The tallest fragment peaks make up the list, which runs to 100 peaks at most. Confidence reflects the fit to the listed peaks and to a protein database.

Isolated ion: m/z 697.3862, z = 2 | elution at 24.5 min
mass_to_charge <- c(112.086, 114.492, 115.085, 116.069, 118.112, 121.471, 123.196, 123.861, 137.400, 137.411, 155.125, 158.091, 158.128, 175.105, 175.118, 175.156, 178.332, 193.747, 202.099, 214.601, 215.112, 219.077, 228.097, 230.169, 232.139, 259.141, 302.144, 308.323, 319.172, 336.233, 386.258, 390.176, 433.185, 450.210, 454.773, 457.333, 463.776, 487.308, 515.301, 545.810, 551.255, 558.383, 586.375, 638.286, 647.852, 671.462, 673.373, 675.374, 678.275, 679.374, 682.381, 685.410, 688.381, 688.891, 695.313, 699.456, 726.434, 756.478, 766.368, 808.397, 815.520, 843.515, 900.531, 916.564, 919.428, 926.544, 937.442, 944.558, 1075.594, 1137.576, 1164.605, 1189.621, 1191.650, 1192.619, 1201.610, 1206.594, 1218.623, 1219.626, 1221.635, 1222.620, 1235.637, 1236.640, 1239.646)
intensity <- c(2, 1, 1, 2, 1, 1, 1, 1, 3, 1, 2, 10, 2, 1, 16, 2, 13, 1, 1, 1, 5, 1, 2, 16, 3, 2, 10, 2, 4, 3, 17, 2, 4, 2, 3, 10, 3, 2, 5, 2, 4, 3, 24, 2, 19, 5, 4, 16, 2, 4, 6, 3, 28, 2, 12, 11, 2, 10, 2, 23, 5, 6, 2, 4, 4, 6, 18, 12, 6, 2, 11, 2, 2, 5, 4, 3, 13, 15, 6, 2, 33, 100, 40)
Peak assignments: 175.118 (y1), 232.139 (y2), 319.172 (y3), 450.210 (y4), 551.255 (y5), 638.286 (y6), 695.313 (y7), 808.397 (y8), 937.442 (y9), 647.852 (y10 2+), 457.333 (b2), 586.375 (b3), 699.456 (b4), 756.478 (b5), 843.515 (b6), 944.558 (b7), 1075.594 (b8), 158.091 (y1-NH3), 215.112 (y2-NH3), 302.144 (y3-NH3), 433.185 (y4-NH3), 678.275 (y7-NH3), 919.428 (y9-H2O), 926.544 (b7-H2O), 463.776 (b7-H2O 2+), 558.383 (a3), 671.462 (a4), 815.520 (a6), 916.564 (a7), 688.381 (prec-H2O 2+), 112.086 (immonium R-NH3), 230.169 (cleaved tag)
Likeliest peptide: VK[+229.1629]EIGSTMSGR (confidence 99%)
PTMs: a TMT 6/10/11-plex tag on K2
Molecular formula: C55[13C]4H105N16[15N]O19S
Calculated monoisotopic mass: 1392.7598 Da
Protein match: Histone deacetylase complex subunit SAP18 (SAP18, O00422)
Protein positions: 103-113
Neutral mass: 1392.758 Da
Order not fixed by the main ion series: none

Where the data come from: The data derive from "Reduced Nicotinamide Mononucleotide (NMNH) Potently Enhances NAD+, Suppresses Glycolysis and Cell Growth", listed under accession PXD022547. Source species: Homo sapiens. Experimental condition: material: cultured cells. The proteins underwent trypsin digestion. Fragment spectra were generated by HCD and measured on Orbitrap Fusion Lumos.